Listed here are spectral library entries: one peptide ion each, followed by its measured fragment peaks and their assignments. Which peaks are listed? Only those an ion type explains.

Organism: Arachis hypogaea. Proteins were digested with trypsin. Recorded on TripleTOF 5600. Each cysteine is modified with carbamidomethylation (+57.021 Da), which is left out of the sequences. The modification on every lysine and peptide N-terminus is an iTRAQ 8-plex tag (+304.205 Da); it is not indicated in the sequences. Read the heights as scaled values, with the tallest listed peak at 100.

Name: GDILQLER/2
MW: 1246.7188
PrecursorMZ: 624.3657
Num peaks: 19
158.092 4 y1-NH3
175.118 22 y1
286.150 4 y2-H2O
287.138 4 y2-NH3
304.159 11 y2
305.215 7 whole tag
362.234 7 b1
400.222 3 y3-NH3
417.250 4 y3
477.262 11 b2
528.278 3 y4-NH3
545.297 6 y4
640.367 3 y5-H2O
658.391 3 y5
703.431 11 b4
771.473 7 y6
831.477 8 b5
1073.608 3 b7
1247.718 100 p
P(correct): 0.99

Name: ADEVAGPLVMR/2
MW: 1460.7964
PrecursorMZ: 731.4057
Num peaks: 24
158.090 4 y1-NH3
175.118 17 y1
226.119 3 internal-AGP
268.163 4 internal-GPL
306.161 6 y2
348.254 3 a1
376.249 16 b1
463.282 3 a2
491.278 23 b2
592.319 3 a3
615.372 5 y5
620.324 12 b3
655.365 4 y6-NH3
672.375 5 y6
719.379 6 b4
743.412 10 y7
790.432 7 b5
842.493 11 y8
847.443 7 b6
953.520 4 y9-H2O
971.522 11 y9
1057.578 5 b8
1086.564 15 y10
1461.803 100 p
P(correct): 0.99

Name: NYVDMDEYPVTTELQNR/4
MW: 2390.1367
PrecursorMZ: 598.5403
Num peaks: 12
136.076 100 Y immonium
175.122 21 y1
305.207 28 whole tag
419.248 58 b1
554.325 22 a2
582.320 35 b2
681.376 8 b3
760.375 7 y6
796.401 12 b4
861.428 15 y7
960.513 7 y8
1057.557 14 y9
P(correct): 0.98

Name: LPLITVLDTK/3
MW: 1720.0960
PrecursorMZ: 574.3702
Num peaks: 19
305.211 14 whole tag
328.186 3 internal-VLD
390.301 10 a1
418.292 100 b1
451.314 28 y1
515.350 3 b2
552.375 8 y2
600.430 5 a3
628.438 25 b3
649.386 3 y3-H2O
667.388 18 y3
713.523 1 a4
741.528 8 b4
824.554 14 b5-H2O
842.571 8 b5
879.529 2 y5
923.618 2 b6-H2O
941.622 2 b6
980.590 3 y6
P(correct): 0.99

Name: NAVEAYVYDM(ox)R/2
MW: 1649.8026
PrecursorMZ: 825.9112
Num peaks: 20
136.076 5 Y immonium
175.117 8 y1
258.155 21 y2-CH4SO
322.155 14 y2
391.263 2 a1
419.247 10 b1
462.296 3 a2
490.286 13 b2
589.357 5 b3
718.393 6 b4
772.427 2 b5-NH3
789.439 5 b5
817.381 5 p-NH3 2+
952.501 3 b6
998.451 3 y8-CH4SO
1051.551 2 b7
1062.459 4 y8
1214.629 3 b8
1329.645 9 b9
1650.797 100 p
P(correct): 0.99

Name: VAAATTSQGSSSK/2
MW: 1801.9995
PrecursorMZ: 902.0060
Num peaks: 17
376.286 34 a1
404.284 99 b1
451.321 67 y1
475.313 82 b2
538.357 27 y2
546.348 100 b3
617.391 77 b4
700.429 17 b5-H2O
712.431 17 y4
906.535 33 b7
984.531 42 y7
1034.586 25 b8
1085.591 44 y8
1178.625 25 b10
1186.642 71 y9
1257.657 42 y10
1399.716 57 y12
P(correct): 0.99